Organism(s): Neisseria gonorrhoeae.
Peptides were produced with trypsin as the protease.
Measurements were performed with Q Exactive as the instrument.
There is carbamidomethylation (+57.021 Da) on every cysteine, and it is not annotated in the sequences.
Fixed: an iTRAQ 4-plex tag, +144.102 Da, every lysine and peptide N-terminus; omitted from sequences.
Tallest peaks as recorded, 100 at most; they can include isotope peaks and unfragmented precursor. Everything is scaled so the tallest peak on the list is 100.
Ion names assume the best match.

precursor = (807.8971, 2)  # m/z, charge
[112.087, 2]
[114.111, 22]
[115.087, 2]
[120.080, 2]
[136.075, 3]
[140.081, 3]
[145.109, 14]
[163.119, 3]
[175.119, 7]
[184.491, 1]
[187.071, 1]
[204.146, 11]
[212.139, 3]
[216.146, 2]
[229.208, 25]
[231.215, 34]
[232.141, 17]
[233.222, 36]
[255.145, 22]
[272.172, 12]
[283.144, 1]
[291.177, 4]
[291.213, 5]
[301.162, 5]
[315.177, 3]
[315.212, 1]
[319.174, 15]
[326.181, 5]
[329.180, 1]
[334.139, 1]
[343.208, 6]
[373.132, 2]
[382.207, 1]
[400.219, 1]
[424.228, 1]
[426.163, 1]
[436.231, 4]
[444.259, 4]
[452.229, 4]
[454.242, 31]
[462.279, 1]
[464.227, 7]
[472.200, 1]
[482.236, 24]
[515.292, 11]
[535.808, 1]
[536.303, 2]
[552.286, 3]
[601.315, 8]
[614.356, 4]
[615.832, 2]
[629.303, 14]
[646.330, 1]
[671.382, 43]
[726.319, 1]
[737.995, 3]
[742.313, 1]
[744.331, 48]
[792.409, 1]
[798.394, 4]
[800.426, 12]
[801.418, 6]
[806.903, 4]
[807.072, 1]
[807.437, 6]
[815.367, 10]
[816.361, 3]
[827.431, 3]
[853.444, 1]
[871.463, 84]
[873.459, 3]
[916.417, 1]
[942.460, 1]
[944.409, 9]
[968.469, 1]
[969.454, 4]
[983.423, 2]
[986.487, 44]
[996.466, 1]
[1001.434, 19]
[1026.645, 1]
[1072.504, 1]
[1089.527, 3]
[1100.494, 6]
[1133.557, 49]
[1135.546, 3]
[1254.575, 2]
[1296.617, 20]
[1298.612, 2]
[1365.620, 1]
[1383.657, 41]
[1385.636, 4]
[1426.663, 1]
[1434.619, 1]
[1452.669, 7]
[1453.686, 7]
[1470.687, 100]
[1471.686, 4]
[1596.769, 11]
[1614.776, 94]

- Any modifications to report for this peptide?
  No.

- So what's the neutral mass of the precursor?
  1613.780 Da, where the mass equals 2 times (m/z − 1.00728).

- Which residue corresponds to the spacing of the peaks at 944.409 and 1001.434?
  Measured gap 57.025 versus residue mass 57.021: a match to glycine (G).

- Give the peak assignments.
  * 112.09 = R-NH3 immonium
* 114.11 = tag reporter
* 120.08 = F immonium
* 136.08 = Y immonium
* 145.11 = tag ion
* 175.12 = y1
* 187.07 = int DA
* 204.15 = a1
* 232.14 = b1
* 255.15 = y2-NH3
* 272.17 = y2
* 291.18 = a2
* 301.16 = b2-H2O
* 319.17 = b2
* 326.18 = y3-NH3
* 329.18 = int GVAT
* 334.14 = int FDA
* 343.21 = y3
* 373.13 = int DAEG
* 426.16 = int YFD
* 436.23 = y9^2+
* 444.26 = y4
* 454.24 = a3
* 464.23 = b3-H2O
* 482.24 = b3
* 515.29 = y5
* 614.36 = y6
* 629.30 = b4
* 671.38 = y7
* 726.32 = b5-H2O
* 744.33 = b5
* 800.43 = y8
* 815.37 = b6
* 853.44 = y9-H2O
* 871.46 = y9
* 916.42 = a7
* 944.41 = b7
* 968.47 = y10-H2O
* 969.45 = y10-NH3
* 983.42 = b8-H2O
* 986.49 = y10
* 1001.43 = b8
* 1072.50 = a9
* 1100.49 = b9
* 1133.56 = y11
* 1254.58 = b11-H2O
* 1296.62 = y12
* 1383.66 = y13
* 1614.78 = parent

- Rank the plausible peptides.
  SSYFDAEGVATAPR
Assignment confidence: 99%

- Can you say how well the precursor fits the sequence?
  m/z calculated: 807.8976. Resulting error: -0.7 ppm.

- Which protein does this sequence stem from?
  Metalloprotease PmbA (pmbA, A0A1D3E730), residues 296 to 309.